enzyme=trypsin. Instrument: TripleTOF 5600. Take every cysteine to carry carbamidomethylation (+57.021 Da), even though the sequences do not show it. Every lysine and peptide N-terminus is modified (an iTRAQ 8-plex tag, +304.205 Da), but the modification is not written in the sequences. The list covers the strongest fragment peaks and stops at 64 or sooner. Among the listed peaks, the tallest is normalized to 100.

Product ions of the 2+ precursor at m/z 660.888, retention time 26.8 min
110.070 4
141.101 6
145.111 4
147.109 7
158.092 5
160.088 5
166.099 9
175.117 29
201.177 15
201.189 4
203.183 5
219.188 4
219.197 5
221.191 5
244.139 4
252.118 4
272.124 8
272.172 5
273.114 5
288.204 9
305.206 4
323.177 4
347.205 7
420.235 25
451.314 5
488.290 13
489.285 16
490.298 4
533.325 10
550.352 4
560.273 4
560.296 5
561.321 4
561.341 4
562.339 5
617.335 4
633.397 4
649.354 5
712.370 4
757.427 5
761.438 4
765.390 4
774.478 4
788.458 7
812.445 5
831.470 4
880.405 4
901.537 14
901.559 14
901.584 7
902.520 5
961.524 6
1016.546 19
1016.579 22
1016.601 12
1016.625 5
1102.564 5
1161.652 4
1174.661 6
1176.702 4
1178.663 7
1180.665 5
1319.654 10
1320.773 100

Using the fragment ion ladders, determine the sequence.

Taking the precursor at m/z 660.888 with its charge of 2+, we get a neutral mass of 1319.761 Da.

From a start of water plus a proton (19.018), the y ions read from the C-terminal end:
y1 175.117: +156.099 = R
y2 288.204: +113.087 = L/I
y4 490.298: +202.094 = maybe A + M, or T + T; order not shown
y? 788.458: +298.160 = a gap, not read here
y? 901.537: +113.079 = L/I
Gap from the last y ion to MH+: 419.23 = D with the terminal +304.21

b ladder, read from the N-terminal end, beginning with a proton (1.007):
b1 420.235: +419.228 = D with the terminal +304.21
b2 533.325: +113.090 = L/I
b4 774.478: +241.153 = maybe L/I + Q; order not shown

b 774.478 plus y 490.298 differs from the neutral mass plus two protons by 57.00 = G

What the steps support is DL<gap 241.153>G<gap 202.094>LR; they leave the rest open. L stands for leucine or isoleucine, which have the same mass.

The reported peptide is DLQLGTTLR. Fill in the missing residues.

241.153 Da is QL, whose residues add up to 241.143.
202.094 Da is TT, whose residues add up to 202.095.
The peptide's calculated mass is 1319.772 Da.

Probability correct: 99%
Ions assigned: {"158.092": "y1-NH3", "175.117": "y1", "288.204": "y2", "420.235": "b1", "490.298": "y4", "533.325": "b2", "633.397": "a3", "757.427": "b4-NH3", "774.478": "b4", "788.458": "y7", "901.537": "y8", "1016.546": "b7-NH3", "1320.773": "prec"}